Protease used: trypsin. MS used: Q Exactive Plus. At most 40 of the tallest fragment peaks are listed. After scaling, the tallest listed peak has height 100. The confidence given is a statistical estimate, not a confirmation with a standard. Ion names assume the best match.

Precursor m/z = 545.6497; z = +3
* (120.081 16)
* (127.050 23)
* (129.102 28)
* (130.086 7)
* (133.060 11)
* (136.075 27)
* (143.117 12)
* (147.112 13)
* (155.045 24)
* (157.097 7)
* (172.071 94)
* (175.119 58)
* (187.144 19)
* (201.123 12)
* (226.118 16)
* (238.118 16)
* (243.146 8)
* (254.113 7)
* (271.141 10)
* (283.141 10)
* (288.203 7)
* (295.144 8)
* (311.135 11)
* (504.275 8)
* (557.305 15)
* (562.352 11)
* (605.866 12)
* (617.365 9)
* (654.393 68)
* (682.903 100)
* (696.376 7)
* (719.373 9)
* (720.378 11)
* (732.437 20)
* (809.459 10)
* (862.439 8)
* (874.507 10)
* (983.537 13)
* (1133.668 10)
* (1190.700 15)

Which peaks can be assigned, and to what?
175.119 y1 +R, 557.305 y5, 562.352 y10²⁺, 605.866 y11²⁺ +S, 654.393 y12²⁺ +P, 682.903 y13²⁺ +G, 732.437 y14²⁺ +V, 172.071 b2 +GN, 271.141 b3 +V, 155.045 b2-NH3, 254.113 b3-NH3, 311.135 b4-NH3, 243.146 a3, 129.102 int(VG-CO), 157.097 int(VG)

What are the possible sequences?
GNVGPSALLIRPGIDR
ID confidence: 0.99

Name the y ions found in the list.
y1, y5, y10, y11, y12, y13 and y14.

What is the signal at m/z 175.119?
The peak at m/z 175.119 belongs to y1, i.e. the last residue (R), charge 1+.

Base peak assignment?
The ion observed at m/z 682.903 is y13²⁺. It represents the last 13 residues (GPSALLIRPGIDR), charge 2+.

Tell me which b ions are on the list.
b2 and b3.